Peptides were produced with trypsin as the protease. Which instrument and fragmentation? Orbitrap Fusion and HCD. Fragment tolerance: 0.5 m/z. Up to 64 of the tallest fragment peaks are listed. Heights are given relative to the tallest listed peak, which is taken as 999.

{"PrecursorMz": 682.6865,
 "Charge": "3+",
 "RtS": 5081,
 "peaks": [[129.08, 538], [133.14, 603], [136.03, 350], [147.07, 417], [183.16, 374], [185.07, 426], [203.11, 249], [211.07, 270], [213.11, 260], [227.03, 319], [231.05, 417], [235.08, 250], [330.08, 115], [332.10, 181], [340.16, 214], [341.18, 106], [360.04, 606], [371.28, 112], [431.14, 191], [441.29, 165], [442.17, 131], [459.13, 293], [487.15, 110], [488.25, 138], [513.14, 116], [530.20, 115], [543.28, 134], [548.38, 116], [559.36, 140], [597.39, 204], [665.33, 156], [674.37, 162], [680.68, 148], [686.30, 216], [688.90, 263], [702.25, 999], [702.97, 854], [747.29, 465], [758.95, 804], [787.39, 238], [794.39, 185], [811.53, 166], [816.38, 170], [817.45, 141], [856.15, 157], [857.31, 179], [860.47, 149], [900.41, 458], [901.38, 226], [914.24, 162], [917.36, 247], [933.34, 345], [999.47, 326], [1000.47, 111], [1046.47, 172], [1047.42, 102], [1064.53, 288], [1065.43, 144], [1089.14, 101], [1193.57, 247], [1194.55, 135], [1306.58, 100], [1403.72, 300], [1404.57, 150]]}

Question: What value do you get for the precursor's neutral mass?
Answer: Evaluating 3 × (m/z − 1.00728) gives 2045.038 Da.

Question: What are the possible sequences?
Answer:
#1 [Acetyl]-SDDVALPLEFTDAAANKVK | 99%

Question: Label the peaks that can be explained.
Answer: 702.25 y13^2, 758.95 y14^2, 360.04 b3, 129.08 y1-H2O, 147.07 y1, 227.03 b2-H2O, 1403.72 y13, 459.13 b4, 1064.53 y10, 1193.57 y11, 917.36 y9, 597.39 y11^2, 431.14 a4, 794.39 y15^2, 332.10 a3, 816.38 y8, 1404.57 y13 isotope, 1065.43 y10 isotope, 559.36 y5, 488.25 y4, 1194.55 y11 isotope, 530.20 b5, 1306.58 y12